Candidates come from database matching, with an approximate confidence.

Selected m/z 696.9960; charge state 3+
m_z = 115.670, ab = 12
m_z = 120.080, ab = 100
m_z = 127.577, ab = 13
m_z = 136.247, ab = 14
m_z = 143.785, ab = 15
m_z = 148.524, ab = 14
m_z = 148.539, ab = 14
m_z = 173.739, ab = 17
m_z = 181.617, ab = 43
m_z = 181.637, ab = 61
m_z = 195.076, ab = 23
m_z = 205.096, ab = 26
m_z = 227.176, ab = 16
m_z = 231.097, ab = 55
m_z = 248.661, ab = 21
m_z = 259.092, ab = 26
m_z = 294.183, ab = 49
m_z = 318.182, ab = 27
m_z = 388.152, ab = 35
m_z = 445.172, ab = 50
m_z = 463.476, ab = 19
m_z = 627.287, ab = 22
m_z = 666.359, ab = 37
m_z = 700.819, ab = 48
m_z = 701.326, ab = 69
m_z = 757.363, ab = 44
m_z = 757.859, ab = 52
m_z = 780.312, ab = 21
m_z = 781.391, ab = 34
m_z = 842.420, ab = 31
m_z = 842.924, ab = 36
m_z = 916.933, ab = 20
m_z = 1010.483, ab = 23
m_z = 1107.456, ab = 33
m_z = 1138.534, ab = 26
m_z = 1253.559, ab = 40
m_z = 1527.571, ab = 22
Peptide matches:
1) EEFGLIFDELDDTRDFK (firm, 99%)
PTMs: none | Formula: C94H137N21O33 | Calculated mass: 2087.9688 Da | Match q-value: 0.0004 | Observed mass: 2087.966 Da
Peak identities:
- imm(F), 120.080
- internal FG, 205.096
- internal LI, 227.176
- a2, 231.097
- b2, 259.092
- y2, 294.183
- internal FGL, 318.182
- b3-H2O, 388.152
- b4-H2O, 445.172
- y10^2, 627.287
- y5, 666.359
- y11^2, 700.819
- y11^2 13C, 701.326
- y12^2, 757.363
- y12^2 13C, 757.859
- y6, 781.391
- y14^2, 842.420
- y14^2 13C, 842.924
- y9, 1138.534
- y10, 1253.559

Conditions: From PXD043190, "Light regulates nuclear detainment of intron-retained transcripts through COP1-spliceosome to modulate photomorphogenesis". Species: Arabidopsis thaliana. Sample conditions: genotype: DCS2 overexpression (YFP tag); treatment: immunoprecipitation bait DCS2 (YFP tag). The peptides result from digestion with trypsin. Which instrument and fragmentation? Orbitrap Fusion and HCD.